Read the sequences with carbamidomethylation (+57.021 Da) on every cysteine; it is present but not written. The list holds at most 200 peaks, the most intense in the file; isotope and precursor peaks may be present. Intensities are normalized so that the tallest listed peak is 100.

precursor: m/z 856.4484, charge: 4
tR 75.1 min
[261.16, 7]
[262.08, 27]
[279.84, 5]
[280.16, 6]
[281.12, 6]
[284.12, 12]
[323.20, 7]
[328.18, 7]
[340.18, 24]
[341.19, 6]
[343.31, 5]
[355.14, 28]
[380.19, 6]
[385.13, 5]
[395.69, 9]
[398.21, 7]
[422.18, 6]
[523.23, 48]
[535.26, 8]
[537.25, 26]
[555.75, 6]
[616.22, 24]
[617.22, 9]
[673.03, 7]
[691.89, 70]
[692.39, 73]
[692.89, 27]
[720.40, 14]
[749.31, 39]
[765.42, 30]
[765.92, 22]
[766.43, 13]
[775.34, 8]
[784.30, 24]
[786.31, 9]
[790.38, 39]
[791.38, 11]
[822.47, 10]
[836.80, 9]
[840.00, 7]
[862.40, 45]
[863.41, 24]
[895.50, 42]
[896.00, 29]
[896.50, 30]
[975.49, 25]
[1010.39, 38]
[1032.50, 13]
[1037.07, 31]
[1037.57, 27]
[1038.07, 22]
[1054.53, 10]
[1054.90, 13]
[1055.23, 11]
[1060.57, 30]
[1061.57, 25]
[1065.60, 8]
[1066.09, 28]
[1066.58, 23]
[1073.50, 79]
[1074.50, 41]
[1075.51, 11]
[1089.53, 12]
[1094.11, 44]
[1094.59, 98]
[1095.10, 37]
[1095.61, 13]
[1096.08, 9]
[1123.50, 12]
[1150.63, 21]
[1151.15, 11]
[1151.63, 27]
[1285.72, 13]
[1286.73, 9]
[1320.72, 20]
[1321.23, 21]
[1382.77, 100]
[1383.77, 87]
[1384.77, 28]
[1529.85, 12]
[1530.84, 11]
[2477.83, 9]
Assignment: TCPPCPAPELLGGPSVFLFPPKPKDTLMISR 99%
Formula: C156H248N38O42S3 | Intensity explained: 55% | Cleavages seen: 15 of 30 | Precursor neutral mass: 3421.764 Da | Order not fixed by the main ion series: T1-C2, P3-C5, P6-A7, P8-E9, P14-V16, F17-L18, P21-K22, P23-D25, T26-I29, S30-R31
Peak labels: 261.16 -> int FL; 262.08 -> b2; 323.20 -> int PPK; 340.18 -> int PEL; 341.19 -> int PEL isotope; 355.14 -> int CPP; 523.23 -> int PPCPA; 616.22 -> b5; 617.22 -> b5 isotope; 691.89 -> y12++; 692.39 -> y12++ isotope; 692.89 -> y12++ 2nd isotope; 720.40 -> y6; 765.42 -> y13++; 765.92 -> y13++ isotope; 766.43 -> y13++ 2nd isotope; 784.30 -> b7; 895.50 -> y15++; 896.00 -> y15++ isotope; 896.50 -> y15++ 2nd isotope; 1010.39 -> b9; 1037.07 -> y18++; 1037.57 -> y18++ isotope; 1038.07 -> y18++ 2nd isotope; 1054.53 -> b29+++; 1060.57 -> y9; 1065.60 -> y19++; 1094.11 -> y20++; 1123.50 -> b10; 1150.63 -> y21++; 1285.72 -> y11; 1286.73 -> y11 isotope; 1382.77 -> y12; 1383.77 -> y12 isotope; 1384.77 -> y12 2nd isotope; 1529.85 -> y13; 1530.84 -> y13 isotope

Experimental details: In terms of species, the sample is from Homo sapiens. The data were collected using HCD fragmentation.